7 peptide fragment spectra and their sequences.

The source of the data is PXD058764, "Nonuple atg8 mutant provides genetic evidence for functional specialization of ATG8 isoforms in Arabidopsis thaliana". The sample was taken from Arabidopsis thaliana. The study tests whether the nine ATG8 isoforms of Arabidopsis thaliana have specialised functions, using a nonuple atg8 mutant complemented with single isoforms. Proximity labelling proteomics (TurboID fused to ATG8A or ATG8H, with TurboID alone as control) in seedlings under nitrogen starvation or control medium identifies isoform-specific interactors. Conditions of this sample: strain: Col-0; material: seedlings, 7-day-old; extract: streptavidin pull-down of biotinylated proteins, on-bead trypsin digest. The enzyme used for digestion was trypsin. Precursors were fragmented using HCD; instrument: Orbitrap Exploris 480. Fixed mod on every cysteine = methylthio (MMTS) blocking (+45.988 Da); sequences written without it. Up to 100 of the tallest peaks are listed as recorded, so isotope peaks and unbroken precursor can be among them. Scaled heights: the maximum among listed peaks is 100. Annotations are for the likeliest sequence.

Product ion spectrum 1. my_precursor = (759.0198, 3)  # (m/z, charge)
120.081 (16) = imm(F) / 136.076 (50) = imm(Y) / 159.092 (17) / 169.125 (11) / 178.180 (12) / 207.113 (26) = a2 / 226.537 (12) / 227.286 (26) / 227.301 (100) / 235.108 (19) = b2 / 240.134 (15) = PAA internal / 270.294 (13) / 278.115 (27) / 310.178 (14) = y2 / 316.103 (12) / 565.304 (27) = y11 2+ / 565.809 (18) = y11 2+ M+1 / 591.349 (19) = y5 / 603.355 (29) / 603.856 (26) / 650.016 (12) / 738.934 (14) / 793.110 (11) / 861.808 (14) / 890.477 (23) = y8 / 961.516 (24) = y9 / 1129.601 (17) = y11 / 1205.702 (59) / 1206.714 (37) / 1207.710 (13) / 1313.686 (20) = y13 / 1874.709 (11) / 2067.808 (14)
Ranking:
* SFTSYCGGLPSPAAANNPLAYK: very likely
Modified residues: only the fixed ones; Monoisotopic mass: 2274.0449 Da; Order taken from the database: S1-F2, T3-L9, P10-S11, P12-A13, A15-N17, P18-A20, Y21-K22

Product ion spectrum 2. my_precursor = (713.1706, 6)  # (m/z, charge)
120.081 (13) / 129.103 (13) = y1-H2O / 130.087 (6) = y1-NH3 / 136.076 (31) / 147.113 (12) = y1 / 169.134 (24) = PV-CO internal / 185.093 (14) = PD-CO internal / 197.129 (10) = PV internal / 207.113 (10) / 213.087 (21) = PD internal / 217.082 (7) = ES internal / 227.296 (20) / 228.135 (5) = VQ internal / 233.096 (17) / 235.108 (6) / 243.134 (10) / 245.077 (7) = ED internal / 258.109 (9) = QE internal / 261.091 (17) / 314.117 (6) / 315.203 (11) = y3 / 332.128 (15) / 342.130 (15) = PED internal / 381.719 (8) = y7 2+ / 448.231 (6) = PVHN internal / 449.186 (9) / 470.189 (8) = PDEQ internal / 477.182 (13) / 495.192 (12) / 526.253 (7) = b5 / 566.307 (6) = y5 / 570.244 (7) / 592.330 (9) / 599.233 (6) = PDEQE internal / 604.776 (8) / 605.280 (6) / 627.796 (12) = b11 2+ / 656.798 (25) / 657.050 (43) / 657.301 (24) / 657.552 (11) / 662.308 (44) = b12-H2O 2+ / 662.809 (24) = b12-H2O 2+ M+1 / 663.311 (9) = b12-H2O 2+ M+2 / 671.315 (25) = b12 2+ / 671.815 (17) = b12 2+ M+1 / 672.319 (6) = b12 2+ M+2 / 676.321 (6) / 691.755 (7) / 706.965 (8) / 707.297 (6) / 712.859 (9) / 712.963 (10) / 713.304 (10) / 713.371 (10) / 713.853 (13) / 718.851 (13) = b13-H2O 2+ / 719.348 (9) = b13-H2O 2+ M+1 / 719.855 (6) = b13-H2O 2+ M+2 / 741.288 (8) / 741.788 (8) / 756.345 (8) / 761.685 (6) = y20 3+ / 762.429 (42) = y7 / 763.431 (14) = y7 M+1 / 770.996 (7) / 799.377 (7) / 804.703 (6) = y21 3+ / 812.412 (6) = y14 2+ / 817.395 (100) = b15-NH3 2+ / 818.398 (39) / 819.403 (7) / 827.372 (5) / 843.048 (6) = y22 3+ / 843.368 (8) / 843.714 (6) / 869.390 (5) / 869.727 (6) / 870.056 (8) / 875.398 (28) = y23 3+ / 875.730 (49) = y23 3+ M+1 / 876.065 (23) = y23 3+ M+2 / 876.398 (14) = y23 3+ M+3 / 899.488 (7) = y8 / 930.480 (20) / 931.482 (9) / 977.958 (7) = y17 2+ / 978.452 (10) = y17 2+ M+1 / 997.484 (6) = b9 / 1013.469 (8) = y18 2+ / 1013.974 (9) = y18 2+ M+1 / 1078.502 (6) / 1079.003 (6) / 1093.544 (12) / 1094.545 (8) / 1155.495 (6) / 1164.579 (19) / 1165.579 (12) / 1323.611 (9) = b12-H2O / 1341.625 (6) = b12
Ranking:
* APEDLKDEVQESIPVPDEQEASEDHDEVMLHPVHNPAK: near certain
Modified residues: none; Monoisotopic mass: 4272.9757 Da; Order taken from the database: A1-L5, K6-V9, Q10-E11, I13-V15, Q19-E20, S22-D24, H25-L30, P32-V33, H34-N35, P36-A37

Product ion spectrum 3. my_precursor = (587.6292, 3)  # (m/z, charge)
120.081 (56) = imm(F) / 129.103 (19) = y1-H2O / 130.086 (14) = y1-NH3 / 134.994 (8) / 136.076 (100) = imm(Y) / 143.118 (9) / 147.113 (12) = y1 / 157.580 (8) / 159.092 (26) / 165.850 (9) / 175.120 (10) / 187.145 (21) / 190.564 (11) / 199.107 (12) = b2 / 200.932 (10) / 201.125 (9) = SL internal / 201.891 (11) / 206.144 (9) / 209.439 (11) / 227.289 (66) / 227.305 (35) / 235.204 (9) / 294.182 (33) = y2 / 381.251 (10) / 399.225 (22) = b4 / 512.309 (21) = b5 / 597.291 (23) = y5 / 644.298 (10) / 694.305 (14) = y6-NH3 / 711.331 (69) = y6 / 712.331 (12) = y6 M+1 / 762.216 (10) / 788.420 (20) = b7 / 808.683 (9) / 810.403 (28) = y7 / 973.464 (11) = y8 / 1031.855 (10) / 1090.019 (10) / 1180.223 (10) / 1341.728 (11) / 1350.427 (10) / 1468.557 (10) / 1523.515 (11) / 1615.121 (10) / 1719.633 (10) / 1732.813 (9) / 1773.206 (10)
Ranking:
* TPSLIFEYVNSTDFK: near certain
Modified residues: none; Monoisotopic mass: 1759.8669 Da; Order taken from the database: T1-P2, S3-L4, F6-E7, S11-D13

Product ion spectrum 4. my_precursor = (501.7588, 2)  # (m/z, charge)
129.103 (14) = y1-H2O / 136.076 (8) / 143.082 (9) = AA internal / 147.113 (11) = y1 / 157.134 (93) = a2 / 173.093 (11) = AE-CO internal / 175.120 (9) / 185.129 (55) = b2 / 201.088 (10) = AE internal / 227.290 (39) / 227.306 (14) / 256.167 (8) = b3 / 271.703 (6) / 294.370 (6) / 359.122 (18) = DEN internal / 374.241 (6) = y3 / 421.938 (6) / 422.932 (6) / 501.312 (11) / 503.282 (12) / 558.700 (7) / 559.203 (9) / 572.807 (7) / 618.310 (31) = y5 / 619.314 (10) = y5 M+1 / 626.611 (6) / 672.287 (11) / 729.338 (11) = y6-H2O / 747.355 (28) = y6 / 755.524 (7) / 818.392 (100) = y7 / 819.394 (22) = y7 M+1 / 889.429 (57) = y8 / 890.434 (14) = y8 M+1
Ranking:
* LAAEDENIK: near certain
Modified residues: none; Monoisotopic mass: 1001.5029 Da; Order taken from the database: D5-E6, N7-I8

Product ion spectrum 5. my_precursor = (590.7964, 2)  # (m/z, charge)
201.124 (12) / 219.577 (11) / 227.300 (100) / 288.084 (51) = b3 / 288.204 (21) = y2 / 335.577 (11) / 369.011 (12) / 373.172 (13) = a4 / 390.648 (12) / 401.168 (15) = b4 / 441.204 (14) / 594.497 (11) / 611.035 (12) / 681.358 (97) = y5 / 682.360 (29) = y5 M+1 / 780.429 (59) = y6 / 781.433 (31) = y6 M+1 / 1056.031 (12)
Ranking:
* GDDLVYTELR: very likely
Modified residues: none; Monoisotopic mass: 1179.5772 Da; Order taken from the database: G1-D3, Y6-E8, L9-R10

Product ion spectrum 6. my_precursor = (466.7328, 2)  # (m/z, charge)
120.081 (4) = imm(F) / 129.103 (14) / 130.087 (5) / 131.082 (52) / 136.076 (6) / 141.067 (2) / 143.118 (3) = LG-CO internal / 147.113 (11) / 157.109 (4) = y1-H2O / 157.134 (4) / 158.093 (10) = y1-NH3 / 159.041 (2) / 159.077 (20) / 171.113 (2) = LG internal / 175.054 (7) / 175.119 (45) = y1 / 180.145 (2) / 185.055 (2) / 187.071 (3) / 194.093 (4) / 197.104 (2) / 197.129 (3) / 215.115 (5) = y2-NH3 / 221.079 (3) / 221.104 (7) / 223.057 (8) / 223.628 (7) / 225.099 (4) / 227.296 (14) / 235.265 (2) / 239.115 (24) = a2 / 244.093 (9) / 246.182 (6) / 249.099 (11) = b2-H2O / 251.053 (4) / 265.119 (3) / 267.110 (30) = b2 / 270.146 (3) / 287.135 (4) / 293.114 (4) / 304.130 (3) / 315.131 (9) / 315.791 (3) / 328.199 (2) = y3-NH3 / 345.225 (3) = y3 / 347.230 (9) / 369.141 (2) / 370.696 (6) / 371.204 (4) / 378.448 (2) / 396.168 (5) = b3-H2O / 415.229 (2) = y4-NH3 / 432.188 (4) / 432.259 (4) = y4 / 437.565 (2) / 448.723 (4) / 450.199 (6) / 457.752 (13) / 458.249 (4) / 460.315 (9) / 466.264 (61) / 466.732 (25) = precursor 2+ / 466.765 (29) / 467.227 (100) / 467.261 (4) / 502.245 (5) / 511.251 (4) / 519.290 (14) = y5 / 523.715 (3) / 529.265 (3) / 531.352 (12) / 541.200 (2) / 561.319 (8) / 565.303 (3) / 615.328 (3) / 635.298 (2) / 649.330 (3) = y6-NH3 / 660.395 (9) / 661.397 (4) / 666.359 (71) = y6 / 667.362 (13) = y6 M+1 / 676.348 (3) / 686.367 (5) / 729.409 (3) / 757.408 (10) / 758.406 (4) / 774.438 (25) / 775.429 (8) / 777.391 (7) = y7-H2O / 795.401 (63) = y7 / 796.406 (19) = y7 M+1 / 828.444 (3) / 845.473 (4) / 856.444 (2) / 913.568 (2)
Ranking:
* HEFSSLGR: near certain
Modified residues: none; Monoisotopic mass: 931.4512 Da; Order taken from the database: L6-G7

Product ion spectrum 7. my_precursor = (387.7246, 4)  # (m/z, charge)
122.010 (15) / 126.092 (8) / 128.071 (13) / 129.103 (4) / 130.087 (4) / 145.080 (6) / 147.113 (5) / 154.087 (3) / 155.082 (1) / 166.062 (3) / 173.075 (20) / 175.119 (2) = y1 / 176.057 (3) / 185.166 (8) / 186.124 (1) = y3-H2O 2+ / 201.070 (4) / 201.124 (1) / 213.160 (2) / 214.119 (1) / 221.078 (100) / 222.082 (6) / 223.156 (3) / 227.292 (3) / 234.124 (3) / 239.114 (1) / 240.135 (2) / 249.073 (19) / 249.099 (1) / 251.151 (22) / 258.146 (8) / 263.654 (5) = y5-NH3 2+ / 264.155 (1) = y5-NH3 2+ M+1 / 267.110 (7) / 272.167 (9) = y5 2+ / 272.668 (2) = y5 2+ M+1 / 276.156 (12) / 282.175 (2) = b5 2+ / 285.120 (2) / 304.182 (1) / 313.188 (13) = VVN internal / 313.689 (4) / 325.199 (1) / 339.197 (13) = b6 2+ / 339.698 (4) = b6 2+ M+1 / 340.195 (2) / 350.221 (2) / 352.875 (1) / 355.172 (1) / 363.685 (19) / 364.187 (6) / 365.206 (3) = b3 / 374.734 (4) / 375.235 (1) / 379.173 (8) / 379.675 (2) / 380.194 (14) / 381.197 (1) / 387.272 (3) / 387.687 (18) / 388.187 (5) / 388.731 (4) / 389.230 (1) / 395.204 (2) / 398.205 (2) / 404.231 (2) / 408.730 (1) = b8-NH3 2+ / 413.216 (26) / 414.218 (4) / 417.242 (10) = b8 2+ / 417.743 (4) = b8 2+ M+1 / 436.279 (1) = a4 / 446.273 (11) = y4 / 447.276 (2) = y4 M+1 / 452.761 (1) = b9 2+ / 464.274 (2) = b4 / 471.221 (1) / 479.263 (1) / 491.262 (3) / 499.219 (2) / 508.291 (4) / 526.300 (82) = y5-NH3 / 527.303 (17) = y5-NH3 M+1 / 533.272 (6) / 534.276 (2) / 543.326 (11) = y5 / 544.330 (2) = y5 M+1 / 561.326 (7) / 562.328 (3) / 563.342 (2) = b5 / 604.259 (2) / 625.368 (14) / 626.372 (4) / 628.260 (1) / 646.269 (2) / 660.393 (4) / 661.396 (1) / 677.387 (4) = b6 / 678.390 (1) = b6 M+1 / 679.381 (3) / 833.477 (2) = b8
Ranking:
* RAHVVNVGATPGLTR: near certain
Modified residues: none; Monoisotopic mass: 1546.8692 Da; Order taken from the database: R1-H3, V7-G8, G12-T14